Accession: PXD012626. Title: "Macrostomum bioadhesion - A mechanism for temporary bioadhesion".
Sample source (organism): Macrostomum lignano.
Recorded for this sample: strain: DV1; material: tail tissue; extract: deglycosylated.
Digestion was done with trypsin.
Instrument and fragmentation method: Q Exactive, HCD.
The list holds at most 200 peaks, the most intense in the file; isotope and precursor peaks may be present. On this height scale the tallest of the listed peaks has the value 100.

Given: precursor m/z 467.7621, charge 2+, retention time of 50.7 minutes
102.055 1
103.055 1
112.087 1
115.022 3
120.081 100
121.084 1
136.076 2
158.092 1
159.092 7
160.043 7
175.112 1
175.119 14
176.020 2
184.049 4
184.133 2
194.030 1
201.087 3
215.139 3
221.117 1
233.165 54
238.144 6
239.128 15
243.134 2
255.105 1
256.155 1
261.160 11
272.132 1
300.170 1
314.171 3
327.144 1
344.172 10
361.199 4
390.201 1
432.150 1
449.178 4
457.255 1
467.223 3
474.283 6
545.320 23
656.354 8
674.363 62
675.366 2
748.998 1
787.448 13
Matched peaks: y(1) +R = 175.12 | y(2) +W = 361.20 | y(3) +L = 474.28 | y(4) +A = 545.32 | y(5) +E = 674.36 | y(6) +L = 787.45 | b(2) +FL = 261.16 | b(3) +E = 390.20 | y(1)-NH3 = 158.09 | y(2)-NH3 = 344.17 | y(3)-NH3 = 457.26 | y(5)-H2O = 656.35 | a(2) = 233.17 | EA internal = 201.09 | LE-CO internal = 215.14 | LE internal = 243.13 | LW internal = 300.17 | LEA internal = 314.17 | Imm-E = 102.06 | Imm-R-NH3 = 112.09 | Imm-F = 120.08 | Imm-W = 159.09 | Imm-F isotope = 121.08 | y(5) isotope = 675.37
Sequence: FLEALWR
Assignment confidence: 0.99
Chemical formula: C46H67N11O10; Error: +2.6 ppm; Explained intensity: 85%; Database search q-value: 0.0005; Precursor neutral mass: 933.510 Da; Order not fixed by the main ion series: none